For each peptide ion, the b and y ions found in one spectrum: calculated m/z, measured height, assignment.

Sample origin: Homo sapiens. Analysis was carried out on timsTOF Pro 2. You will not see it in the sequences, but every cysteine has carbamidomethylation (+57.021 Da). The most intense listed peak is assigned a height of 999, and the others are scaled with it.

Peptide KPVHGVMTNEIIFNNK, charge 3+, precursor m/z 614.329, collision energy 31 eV
522.267/901 y(4)
635.351/999 y(5)
748.435/535 y(6)
850.460/392 b(8)
964.503/455 b(9)

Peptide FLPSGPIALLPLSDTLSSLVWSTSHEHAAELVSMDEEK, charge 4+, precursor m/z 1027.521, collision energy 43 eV
261.160/80 b(2)
358.213/999 b(3)
445.245/535 b(4)
502.266/615 b(5)
520.225/785 y(4)
712.403/178 b(7)
738.297/883 y(6)
783.440/490 b(8)
896.524/446 b(9)
950.423/749 y(17)++
950.450/562 y(8)
1009.608/357 b(10)
1043.463/945 y(18)++
1092.997/455 y(19)++
1149.539/714 y(20)++
1150.530/571 y(10)
1375.226/508 b(26)++

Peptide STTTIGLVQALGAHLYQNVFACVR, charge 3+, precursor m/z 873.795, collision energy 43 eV
274.187/69 y(2)
290.135/66 b(3)
391.182/104 b(4)
433.221/61 y(7)++
434.218/53 y(3)
504.266/36 b(5)
505.255/56 y(4)
561.288/121 b(6)
635.324/83 y(10)++
652.324/102 y(5)
674.372/81 b(7)
703.854/54 y(11)++
732.414/38 b(15)++
739.372/49 y(12)++
751.392/94 y(6)
767.883/89 y(13)++
773.440/62 b(8)
824.425/119 y(14)++
859.943/165 y(15)++
865.435/57 y(7)
901.499/64 b(9)
923.973/207 y(16)++
972.536/69 b(10)
973.507/479 y(17)++
984.531/51 b(19)++
993.493/45 y(8)
1030.049/136 y(18)++
1058.560/999 y(19)++
1085.620/46 b(11)
1115.102/144 y(20)++
1142.642/29 b(12)
1156.557/56 y(9)
1165.625/121 y(21)++
1216.149/51 y(22)++
1269.641/75 y(10)
1406.700/45 y(11)
1477.737/32 y(12)
1534.758/19 y(13)
1647.842/25 y(14)

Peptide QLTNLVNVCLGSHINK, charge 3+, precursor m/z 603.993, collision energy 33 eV
374.240/449 y(3)
464.737/563 y(8)++
511.299/443 y(4)
514.271/405 y(9)++
570.325/525 b(5)
571.293/721 y(10)++
598.331/474 y(5)
620.827/999 y(11)++
655.352/563 y(6)
669.393/139 b(6)
677.369/474 y(12)++
734.390/607 y(13)++
768.436/879 y(7)
783.436/360 b(7)
928.467/790 y(8)
1027.535/335 y(9)
1042.535/310 b(9)
1141.578/322 y(10)
1240.647/228 y(11)

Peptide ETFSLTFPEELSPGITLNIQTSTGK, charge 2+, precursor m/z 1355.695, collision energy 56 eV
465.198/999 b(4)
493.262/989 y(5)
621.320/408 y(6)
679.330/693 b(6)
734.404/469 y(7)
826.398/958 b(7)
848.447/469 y(8)
923.451/92 b(8)
961.531/795 y(9)
1062.579/296 y(10)
1181.536/754 b(10)
1294.620/449 b(11)
1329.737/540 y(13)
1416.769/754 y(14)

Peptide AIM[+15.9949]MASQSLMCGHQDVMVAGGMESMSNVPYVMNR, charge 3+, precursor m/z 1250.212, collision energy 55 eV
420.202/542 y(3)
463.204/300 b(4)
534.241/797 b(5)
682.334/457 y(5)
749.332/340 b(7)
779.387/320 y(6)
871.887/659 y(16)++
1067.964/59 b(20)++
1079.530/999 y(9)
1096.475/59 b(21)++
1436.090/59 b(27)++
1614.707/170 y(14)

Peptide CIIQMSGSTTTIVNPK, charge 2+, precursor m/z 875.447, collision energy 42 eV
274.122/999 b(2)
358.208/651 y(3)
387.206/335 b(3)
457.277/349 y(4)
515.265/288 b(4)
570.361/288 y(5)
646.305/451 b(5)
733.337/307 b(6)
772.456/307 y(7)
790.359/446 b(7)
873.504/177 y(8)
877.391/232 b(8)
960.536/441 y(9)
1017.557/474 y(10)
1104.589/316 y(11)
1235.630/311 y(12)
1363.689/163 y(13)
1392.686/125 b(13)
1476.773/172 y(14)
1506.729/214 b(14)

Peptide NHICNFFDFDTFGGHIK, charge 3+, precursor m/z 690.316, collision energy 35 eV
252.109/476 b(2)
329.687/915 y(6)++
365.193/999 b(3)
380.211/309 y(7)++
393.671/486 b(6)++
454.277/324 y(4)
467.205/628 b(7)++
511.299/350 y(5)
524.719/157 b(8)++
525.224/214 b(4)
568.772/471 y(10)++
598.253/774 b(9)++
639.267/774 b(5)
642.306/392 y(11)++
658.367/345 y(6)
706.290/544 b(11)++
759.415/486 y(7)
786.335/774 b(6)
874.442/727 y(8)
933.404/152 b(7)
1021.510/136 y(9)
1048.431/649 b(8)
1136.537/319 y(10)
1195.499/251 b(9)
1310.526/335 b(10)
1411.574/303 b(11)

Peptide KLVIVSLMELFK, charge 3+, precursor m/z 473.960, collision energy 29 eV
294.181/318 y(2)
407.265/338 y(3)
454.339/374 b(4)
536.308/512 y(4)
553.407/461 b(5)
640.439/353 b(6)
667.348/702 y(5)
753.523/256 b(7)
780.432/538 y(6)
867.464/999 y(7)
966.533/266 y(8)

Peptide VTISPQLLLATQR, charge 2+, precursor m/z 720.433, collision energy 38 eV
475.262/700 y(4)
588.346/739 y(5)
701.430/285 y(6)
739.435/714 b(7)
814.515/818 y(7)
942.573/714 y(8)
965.603/130 b(9)
1039.626/675 y(9)
1126.658/999 y(10)
1239.742/324 y(11)
1340.790/675 y(12)

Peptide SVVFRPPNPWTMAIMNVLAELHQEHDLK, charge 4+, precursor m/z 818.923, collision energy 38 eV
260.197/999 y(2)
286.176/58 b(3)
375.224/450 y(3)
433.245/560 b(4)
453.725/543 y(7)++
497.777/491 b(9)++
589.346/936 b(5)
610.307/624 y(10)++
641.325/468 y(5)
641.341/549 b(11)++
769.384/560 y(6)
773.405/653 y(13)++
798.921/578 b(14)++
838.925/462 y(14)++
895.467/993 y(15)++
897.494/462 b(8)
906.443/393 y(7)
930.985/387 y(16)++
970.997/318 b(17)++
994.547/525 b(9)
996.506/456 y(17)++
1019.527/693 y(8)
1047.030/549 y(18)++
1140.069/277 y(19)++
1148.569/139 y(9)
1180.626/433 b(10)
1188.596/583 y(20)++
1219.607/208 y(10)
1281.674/508 b(11)
1332.691/121 y(11)
1545.802/393 y(13)